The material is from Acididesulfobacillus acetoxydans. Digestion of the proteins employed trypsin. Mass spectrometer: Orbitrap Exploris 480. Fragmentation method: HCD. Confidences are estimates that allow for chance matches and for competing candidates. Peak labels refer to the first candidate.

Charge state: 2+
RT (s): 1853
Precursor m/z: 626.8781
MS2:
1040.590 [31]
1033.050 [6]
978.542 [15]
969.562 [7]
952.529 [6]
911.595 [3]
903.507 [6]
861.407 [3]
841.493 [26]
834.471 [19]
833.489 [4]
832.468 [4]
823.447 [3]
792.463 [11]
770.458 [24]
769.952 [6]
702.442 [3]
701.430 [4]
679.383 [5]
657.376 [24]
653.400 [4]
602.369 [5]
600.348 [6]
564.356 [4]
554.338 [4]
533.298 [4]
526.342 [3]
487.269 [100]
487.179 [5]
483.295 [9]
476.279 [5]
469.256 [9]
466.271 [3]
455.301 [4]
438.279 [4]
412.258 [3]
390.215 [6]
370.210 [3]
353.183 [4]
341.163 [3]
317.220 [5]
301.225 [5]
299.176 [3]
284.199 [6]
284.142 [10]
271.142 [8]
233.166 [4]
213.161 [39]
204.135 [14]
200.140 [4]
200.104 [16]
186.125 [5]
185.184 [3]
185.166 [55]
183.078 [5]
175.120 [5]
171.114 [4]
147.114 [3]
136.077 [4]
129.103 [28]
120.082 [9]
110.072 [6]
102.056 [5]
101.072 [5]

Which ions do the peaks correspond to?
m/z 101.072: immonium Q
m/z 129.103: y1-H2O
m/z 147.114: y1
m/z 171.114: internal-VA
m/z 185.166: a2
m/z 186.125: y2-H2O
m/z 200.104: internal-AQ
m/z 204.135: y2
m/z 213.161: b2
m/z 271.142: internal-AQA
m/z 284.142: internal-PW
m/z 284.199: b3
m/z 341.163: internal-PWG
m/z 370.210: internal-VAQA
m/z 390.215: y3
m/z 412.258: b4
m/z 455.301: a5
m/z 466.271: b5-NH3
m/z 469.256: y4-H2O
m/z 483.295: b5
m/z 487.269: y4
m/z 600.348: y5
m/z 653.400: b7
m/z 657.376: y6
m/z 770.458: y7
m/z 841.493: y8
m/z 952.529: y9-NH3
m/z 969.562: y9
m/z 1040.590: y10

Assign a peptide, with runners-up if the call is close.
1. IVAQALGIPWGK (99%)

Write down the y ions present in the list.
y1, y2, y3, y4, y5, y6, y7, y8, y9 and y10.

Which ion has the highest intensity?
The ion observed at m/z 487.269 is y4. It represents the last 4 residues (PWGK), charge 1+.

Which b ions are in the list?
b2, b3, b4, b5 and b7.